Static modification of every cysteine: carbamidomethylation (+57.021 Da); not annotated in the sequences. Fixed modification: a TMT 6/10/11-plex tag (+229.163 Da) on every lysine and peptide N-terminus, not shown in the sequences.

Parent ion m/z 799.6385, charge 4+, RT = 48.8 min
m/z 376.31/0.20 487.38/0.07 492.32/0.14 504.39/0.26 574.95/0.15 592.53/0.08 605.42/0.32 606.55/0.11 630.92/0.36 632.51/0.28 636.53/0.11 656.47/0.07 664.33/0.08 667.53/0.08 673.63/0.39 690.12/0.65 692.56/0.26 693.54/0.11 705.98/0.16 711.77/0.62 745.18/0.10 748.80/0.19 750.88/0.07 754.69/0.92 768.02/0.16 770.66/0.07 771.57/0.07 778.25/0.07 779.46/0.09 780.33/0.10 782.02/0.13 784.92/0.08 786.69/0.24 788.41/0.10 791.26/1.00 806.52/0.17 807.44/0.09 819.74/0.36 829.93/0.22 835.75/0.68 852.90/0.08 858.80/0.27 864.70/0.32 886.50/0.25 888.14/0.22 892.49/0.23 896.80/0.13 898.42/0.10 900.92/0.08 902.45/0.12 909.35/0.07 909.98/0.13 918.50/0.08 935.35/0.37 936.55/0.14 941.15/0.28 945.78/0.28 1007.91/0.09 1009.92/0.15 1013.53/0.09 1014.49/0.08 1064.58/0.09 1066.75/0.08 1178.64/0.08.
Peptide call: FDALKDDDSGDHDQNEENSTQK [very strong, 99%]
Chemical formula: C124[13C]12H210N33[15N]3O52; Mass error: +1.3 ppm; Bond coverage: 15 of 21; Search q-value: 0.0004; Protein: Eukaryotic translation initiation factor 4E type 2 (EIF4E2, O60573); Position in protein: 5-26; Organism: Homo sapiens; Neutral mass: 3194.525 Da; Order not fixed by the main ion series: F1-D2, A3-D6, S9-D11
Labelled peaks:
- 754.69: b16³⁺
- 835.75: b18³⁺
- 690.12: b8²⁺
- 711.77: b15³⁺ or y10²⁺
- 673.63: b14³⁺
- 935.35: y6
- 630.92: b13³⁺
- 819.74: b11²⁺
- 864.70: b19³⁺
- 605.42: y3
- 632.51: b7²⁺
- 945.78: b13²⁺
- 504.39: y2
- 692.56: y4
- 888.14: b12²⁺
- 376.31: y1
- 806.52: y5
- 574.95: b6²⁺
- 492.32: b2
- 936.55: y6 iso1
- 902.45: y20³⁺
- 606.55: y3 iso1
- 693.54: y4 iso1
- 898.42: b20³⁺
- 1064.58: y7
- 807.44: y5 iso1
- 918.50: y6-NH3
- 1066.75: b15²⁺
- 1178.64: y8
- 487.38: y2-NH3
- 909.35: y14²⁺

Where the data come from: The sample was sourced from Homo sapiens. Sample details: run type: fraction series; strain: Jurkat; material: cells; health: T-cell acute lymphoblastic leukemia cell line; time: 4 hours; tmt channels: vehicle (DMSO) x3, ALV1 1 µM, ALV2 1 µM; fraction: 22. Protease: trypsin. Measured on Orbitrap Fusion Lumos (CID). Fragment tolerance: 0.5 m/z.